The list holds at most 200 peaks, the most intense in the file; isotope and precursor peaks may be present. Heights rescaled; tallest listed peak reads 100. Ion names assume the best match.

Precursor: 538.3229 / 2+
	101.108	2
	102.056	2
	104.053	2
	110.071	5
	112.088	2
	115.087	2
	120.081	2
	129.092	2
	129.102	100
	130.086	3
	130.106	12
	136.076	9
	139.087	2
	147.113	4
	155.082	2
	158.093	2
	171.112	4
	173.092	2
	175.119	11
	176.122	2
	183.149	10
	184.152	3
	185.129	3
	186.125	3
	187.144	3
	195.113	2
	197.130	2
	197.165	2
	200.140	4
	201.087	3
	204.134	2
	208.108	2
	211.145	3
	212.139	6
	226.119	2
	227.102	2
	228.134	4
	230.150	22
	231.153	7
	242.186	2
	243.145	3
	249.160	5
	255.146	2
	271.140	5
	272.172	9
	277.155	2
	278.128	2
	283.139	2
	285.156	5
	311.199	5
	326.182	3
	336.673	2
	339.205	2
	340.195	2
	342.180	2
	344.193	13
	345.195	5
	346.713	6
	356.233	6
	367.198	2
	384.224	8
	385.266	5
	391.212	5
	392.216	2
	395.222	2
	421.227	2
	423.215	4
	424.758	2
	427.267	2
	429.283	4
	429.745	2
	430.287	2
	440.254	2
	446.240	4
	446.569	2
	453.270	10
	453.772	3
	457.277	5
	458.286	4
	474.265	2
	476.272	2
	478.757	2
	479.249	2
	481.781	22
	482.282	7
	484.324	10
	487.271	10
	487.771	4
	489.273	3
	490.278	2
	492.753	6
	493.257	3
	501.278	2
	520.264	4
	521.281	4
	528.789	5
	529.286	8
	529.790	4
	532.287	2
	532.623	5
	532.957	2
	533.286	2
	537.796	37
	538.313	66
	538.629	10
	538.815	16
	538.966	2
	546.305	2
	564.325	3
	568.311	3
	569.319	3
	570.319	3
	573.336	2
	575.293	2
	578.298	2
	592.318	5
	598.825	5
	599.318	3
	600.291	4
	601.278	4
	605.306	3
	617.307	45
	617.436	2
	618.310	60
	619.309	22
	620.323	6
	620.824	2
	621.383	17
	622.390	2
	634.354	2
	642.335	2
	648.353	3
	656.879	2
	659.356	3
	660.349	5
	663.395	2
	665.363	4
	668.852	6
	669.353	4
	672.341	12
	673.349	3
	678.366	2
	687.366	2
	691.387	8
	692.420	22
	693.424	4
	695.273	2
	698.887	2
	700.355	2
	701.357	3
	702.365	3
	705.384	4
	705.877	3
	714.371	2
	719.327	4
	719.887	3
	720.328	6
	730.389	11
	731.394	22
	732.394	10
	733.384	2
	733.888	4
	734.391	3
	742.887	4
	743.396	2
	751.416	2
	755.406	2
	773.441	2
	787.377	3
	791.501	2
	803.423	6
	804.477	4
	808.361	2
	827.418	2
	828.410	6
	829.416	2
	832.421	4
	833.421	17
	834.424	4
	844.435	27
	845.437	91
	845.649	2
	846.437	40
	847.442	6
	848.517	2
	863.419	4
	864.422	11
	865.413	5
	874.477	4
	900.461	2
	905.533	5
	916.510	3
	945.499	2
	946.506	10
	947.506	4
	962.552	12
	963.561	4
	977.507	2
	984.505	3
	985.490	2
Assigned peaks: 175.119 is y(1) +R, 272.172 is y(2) +P, 484.324 is y(4) +VI, 621.383 is y(5) +H, 311.199 is y(5)++, 692.420 is y(6) +A, 346.713 is y(6)++, 848.517 is y(8) +GV, 424.758 is y(8)++, 905.533 is y(9) +G, 453.270 is y(9)++, 962.552 is y(10) +G, 481.781 is y(10)++, 171.112 is b(2) +LG, 228.134 is b(3) +G, 285.156 is b(4) +G, 384.224 is b(5) +V, 592.318 is b(7) +AH, 691.387 is b(8) +V, 804.477 is b(9) +I, 158.093 is y(1)-NH3, 255.146 is y(2)-NH3, 200.140 is a(3), 564.325 is a(7), 663.395 is a(8), 110.071 is H immonium, 112.088 is R-NH3 immonium, 176.122 is y(1) 13C, 453.772 is y(9)++ 13C, 482.282 is y(10)++ 13C, 622.390 is y(5) 13C, 693.424 is y(6) 13C, 963.561 is y(10) 13C
Candidate peptides:
* LGGGVAHVIPR 0.99
Mods: none; Molecular formula: C48H82N16O12; Theoretical neutral mass: 1074.6298 Da; Precursor error: +1.3 ppm; Explained intensity: 16%; Protein match: UvrABC system protein A (Amuc_2176, B2UPV5); Residues: 232-242; Organism: Akkermansia muciniphila; Precursor neutral mass: 1074.631 Da; Residues whose order the peaks leave open: none
Probable co-eluting peptide: TKNLPELCR (2+), giving 230.150 is b(2), 278.128 is y(2), 344.193 is b(3), 391.212 is y(3), 457.277 is b(4), 617.307 is y(5), 730.389 is y(6), 844.435 is y(7)

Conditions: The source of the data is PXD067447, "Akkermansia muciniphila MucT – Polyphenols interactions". Species sampled: Akkermansia muciniphila ATCC BAA-835. Sample details: strain: MucT (ATCC BAA-835); material: cells; medium: basal medium; treatment: vehicle control; time: 12 h. Proteolytic enzyme: trypsin. The instrument was Orbitrap Exploris 480, and the fragmentation method was HCD.